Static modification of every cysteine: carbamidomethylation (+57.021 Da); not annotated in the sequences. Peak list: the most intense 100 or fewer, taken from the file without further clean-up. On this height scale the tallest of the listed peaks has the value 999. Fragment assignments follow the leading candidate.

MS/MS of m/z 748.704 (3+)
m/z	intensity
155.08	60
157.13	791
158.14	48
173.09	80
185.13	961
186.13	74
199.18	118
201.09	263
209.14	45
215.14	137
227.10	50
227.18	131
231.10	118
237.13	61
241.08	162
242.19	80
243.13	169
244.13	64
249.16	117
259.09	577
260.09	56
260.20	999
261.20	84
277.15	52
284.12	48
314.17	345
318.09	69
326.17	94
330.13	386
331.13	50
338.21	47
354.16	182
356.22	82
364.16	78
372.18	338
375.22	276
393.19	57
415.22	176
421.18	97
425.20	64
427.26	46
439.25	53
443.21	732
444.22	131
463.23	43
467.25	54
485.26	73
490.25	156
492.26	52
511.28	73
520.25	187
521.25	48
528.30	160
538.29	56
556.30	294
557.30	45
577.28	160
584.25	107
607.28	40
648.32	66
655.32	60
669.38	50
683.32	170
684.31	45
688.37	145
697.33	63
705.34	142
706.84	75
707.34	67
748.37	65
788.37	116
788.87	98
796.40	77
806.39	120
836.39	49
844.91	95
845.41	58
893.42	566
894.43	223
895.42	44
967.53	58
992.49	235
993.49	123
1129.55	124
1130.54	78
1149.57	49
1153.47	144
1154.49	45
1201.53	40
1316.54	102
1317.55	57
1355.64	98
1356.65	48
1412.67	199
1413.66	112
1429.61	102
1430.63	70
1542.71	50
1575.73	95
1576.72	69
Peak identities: 260.20 = y2 +IK | 375.22 = y3 +D | 490.25 = y4 +N(deam) | 577.28 = y5 +S | 648.32 = y6 +A | 705.34 = y7 +G | 806.39 = y8 +T | 893.42 = y9 +S | 992.49 = y10 +V | 1129.55 = y11 +H | 1355.64 = y13 +PE | 1412.67 = y14 +G | 706.84 = y14++ | 1575.73 = y15 +Y | 788.37 = y15++ | 844.91 = y16++ +I | 185.13 = b2 +LA | 314.17 = b3 +E | 443.21 = b4 +E | 556.30 = b5 +I | 669.38 = b6 +I | 242.19 = y2-H2O | 425.20 = b4-H2O | 538.29 = b5-H2O | 157.13 = a2 | 415.22 = a4 | 528.30 = a5 | 155.08 = internal GP | 173.09 = internal AE-CO | 199.18 = internal II-CO | 201.09 = internal AE | 209.14 = internal HV-CO | 215.14 = internal EI-CO | 227.10 = internal PE | 227.18 = internal II | 231.10 = internal EE-CO | 237.13 = internal HV | 241.08 = internal EE-H2O | 243.13 = internal EI | 249.16 = internal IY-CO | 259.09 = internal EE | 277.15 = internal IY | 284.12 = internal GPE | 318.09 = internal SN(deam)D | 330.13 = internal AEE | 338.21 = internal EII-H2O | 354.16 = internal EEI-H2O | 356.22 = internal EII | 364.16 = internal PEH | 372.18 = internal EEI | 421.18 = internal GPEH | 485.26 = internal EEII | 158.14 = a2 13C | 186.13 = b2 13C | 260.09 = internal EE 13C | 261.20 = y2 13C | 331.13 = internal AEE 13C | 444.22 = b4 13C | 557.30 = b5 13C | 707.34 = y14++ 13C | 788.87 = y15++ 13C | 845.41 = y16++ 13C | 894.43 = y9 13C | 993.49 = y10 13C | 1130.54 = y11 13C | 1356.65 = y13 13C | 1413.66 = y14 13C | 1576.72 = y15 13C
Proposed peptides: {"LAEEIIYGPEHVSTGASN(deam)DIK": "99%"}
PTMs: deamidation on N18 | Molecular formula: C98H154N24O36 | Calculated mass: 2243.0958 Da | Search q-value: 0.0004 | Protein match: ATP-dependent zinc metalloprotease FtsH (ftsH, Q8X9L0) | Residues: 474-494 | Taxon: Escherichia coli | Precursor neutral mass: 2243.090 Da

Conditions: Biological source: Escherichia coli. Sample details: run type: fraction series; material: cells; pool: peptides of all growth temperatures (37°C and 42°C); extract: high pH reversed-phase peptide fraction. Digestion of the proteins employed trypsin. Acquisition was done on Q Exactive.